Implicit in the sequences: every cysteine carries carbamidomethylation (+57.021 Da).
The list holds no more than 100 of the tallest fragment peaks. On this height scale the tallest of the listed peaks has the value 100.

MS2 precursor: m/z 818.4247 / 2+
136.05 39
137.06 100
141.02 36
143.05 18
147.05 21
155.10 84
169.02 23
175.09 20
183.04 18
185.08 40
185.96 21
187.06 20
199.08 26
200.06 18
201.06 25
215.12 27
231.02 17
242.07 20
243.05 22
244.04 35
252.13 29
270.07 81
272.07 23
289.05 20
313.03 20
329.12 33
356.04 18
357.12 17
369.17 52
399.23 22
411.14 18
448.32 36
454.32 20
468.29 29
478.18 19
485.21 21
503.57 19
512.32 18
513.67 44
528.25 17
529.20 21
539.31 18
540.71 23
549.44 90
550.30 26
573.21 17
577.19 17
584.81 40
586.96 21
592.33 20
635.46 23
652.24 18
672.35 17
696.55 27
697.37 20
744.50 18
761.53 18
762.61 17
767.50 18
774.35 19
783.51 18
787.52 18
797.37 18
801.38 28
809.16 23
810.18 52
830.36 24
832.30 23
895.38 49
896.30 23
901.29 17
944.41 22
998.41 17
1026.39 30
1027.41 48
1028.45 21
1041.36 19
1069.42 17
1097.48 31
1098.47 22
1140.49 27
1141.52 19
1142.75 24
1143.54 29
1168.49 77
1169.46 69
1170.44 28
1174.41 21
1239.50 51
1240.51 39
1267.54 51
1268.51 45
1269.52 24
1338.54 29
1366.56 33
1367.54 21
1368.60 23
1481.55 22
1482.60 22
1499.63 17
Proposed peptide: R[Label:13C(6)15N(4)]AAQLCGAGMAAVVDK[Label:13C(6)15N(2)] (99%)
Modifications: a heavy SILAC label on R1 and a heavy SILAC label on K16; Elemental formula: C54[13C]12H116N16[15N]6O21S2; Explained intensity: 44%; Bonds covered: 8 of 15; Protein match: Hexokinase-1 (HK1, P19367); Protein's organism: Homo sapiens
Peaks accounted for:
| m/z | ion |
|---|---|
| 137.06 | y_1-H2O |
| 155.10 | y_1 |
| 252.13 | y_2-H2O |
| 270.07 | y_2 |
| 369.17 | y_3 |
| 448.32 | b_9++ |
| 468.29 | y_4 |
| 513.67 | b_10++ |
| 539.31 | y_5 |
| 549.44 | b_11++ |
| 550.30 | b_5 |
| 584.81 | b_12++ |
| 592.33 | y_6-H2O |
| 810.18 | precursor-NH3++ |
| 895.38 | b_9 |
| 896.30 | b_9 isotope |
| 998.41 | a_10 |
| 1026.39 | b_10 |
| 1069.42 | y_11-NH3 or a_11 |
| 1097.48 | b_11 |
| 1098.47 | b_11 isotope |
| 1140.49 | a_12 |
| 1168.49 | b_12 |
| 1169.46 | b_12 isotope |
| 1267.54 | b_13 |
| 1268.51 | b_13 isotope |
| 1366.56 | b_14 |
| 1367.54 | b_14 isotope |
| 1481.55 | b_15 |
| 1482.60 | b_15 isotope |

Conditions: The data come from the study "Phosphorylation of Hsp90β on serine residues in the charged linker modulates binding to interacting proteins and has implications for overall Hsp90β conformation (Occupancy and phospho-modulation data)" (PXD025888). In terms of species, the sample is from Homo sapiens. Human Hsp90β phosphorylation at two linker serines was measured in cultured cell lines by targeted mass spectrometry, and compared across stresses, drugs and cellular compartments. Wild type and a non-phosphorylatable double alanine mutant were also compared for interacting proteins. MS used: Orbitrap Fusion. Fragment m/z values are accurate only to about 0.5.